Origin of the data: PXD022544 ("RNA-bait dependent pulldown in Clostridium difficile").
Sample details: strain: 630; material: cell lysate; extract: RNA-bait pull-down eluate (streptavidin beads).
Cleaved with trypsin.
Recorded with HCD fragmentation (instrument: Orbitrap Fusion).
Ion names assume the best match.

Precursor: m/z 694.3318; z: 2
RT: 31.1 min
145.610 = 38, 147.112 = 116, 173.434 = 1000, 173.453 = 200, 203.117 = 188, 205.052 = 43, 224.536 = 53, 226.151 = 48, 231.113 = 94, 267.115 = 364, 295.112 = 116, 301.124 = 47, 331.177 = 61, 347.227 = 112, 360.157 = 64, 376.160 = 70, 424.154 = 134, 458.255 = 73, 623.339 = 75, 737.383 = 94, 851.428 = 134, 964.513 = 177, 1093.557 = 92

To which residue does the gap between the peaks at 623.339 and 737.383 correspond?
Observed difference: 114.044. Matching residue: asparagine (N). Residue mass: 114.043.

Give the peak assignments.
147.112,y1 +K
347.227,y3 +SI
623.339,y5 +FE
737.383,y6 +N
851.428,y7 +N
964.513,y8 +L
1093.557,y9 +E
295.112,b2 +M(ox)F
424.154,b3 +E
458.255,y4-18
231.113,b2-64
360.157,b3-64
267.115,a2
376.160,internal-NNF

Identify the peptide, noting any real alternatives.
M(ox)FELNNFESIK (99%)

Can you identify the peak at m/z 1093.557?
Assignment for m/z 1093.557: y9, i.e. the last 9 residues (ELNNFESIK), charge 1+.

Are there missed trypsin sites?
Zero missed sites.

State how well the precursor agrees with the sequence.
Error in ppm: +0.1 (calculated m/z 694.3318).

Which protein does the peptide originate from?
DNA-directed RNA polymerase subunit beta' (rpoC, Q18CF3), residues 1 to 11.